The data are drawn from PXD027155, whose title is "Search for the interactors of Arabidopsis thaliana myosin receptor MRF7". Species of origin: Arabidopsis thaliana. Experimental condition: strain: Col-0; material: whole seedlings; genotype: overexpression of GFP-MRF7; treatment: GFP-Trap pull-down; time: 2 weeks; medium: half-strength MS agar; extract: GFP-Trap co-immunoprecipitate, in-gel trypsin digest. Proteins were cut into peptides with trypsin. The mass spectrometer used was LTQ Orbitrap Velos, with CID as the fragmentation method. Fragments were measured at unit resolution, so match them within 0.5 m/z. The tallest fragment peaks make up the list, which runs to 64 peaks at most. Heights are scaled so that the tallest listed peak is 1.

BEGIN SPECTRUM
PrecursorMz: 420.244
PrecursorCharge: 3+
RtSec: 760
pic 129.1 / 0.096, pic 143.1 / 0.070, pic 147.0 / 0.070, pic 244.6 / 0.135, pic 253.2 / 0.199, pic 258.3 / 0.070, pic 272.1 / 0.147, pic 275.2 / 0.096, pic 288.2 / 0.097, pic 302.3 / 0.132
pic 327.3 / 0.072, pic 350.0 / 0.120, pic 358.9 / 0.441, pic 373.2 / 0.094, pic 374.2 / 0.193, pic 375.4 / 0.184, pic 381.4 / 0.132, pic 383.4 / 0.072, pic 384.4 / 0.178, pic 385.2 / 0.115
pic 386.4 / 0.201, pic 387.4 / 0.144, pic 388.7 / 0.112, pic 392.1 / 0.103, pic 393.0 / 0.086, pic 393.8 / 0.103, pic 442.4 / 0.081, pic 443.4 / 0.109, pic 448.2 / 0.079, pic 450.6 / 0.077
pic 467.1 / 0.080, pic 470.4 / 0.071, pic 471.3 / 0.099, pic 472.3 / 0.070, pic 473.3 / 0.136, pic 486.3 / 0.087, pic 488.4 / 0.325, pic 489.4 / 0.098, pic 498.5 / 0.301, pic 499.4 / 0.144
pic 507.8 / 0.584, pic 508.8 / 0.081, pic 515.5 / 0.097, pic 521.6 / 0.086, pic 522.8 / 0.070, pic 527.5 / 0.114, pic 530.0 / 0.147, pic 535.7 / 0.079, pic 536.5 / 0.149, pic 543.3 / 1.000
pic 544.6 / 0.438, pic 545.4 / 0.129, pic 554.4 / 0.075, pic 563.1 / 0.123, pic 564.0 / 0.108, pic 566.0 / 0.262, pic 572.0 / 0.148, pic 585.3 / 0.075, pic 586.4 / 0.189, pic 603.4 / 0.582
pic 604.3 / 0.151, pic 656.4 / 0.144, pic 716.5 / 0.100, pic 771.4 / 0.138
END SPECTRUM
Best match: RDSEIGNLVKK
Confidence: 0.75
Other possibilities: NKVKWDLDIK, 0.05
Assignments (top candidate):
147.0	y1
275.2	y2
374.2	y3
771.4	y7
386.4	y7 2+
450.6	y8 2+
272.1	b2
358.9	b3
488.4	b4
443.4	b8 2+
129.1	a1 or y1-H2O
244.6	b4 2+ or y4 2+
489.4	b4 iso1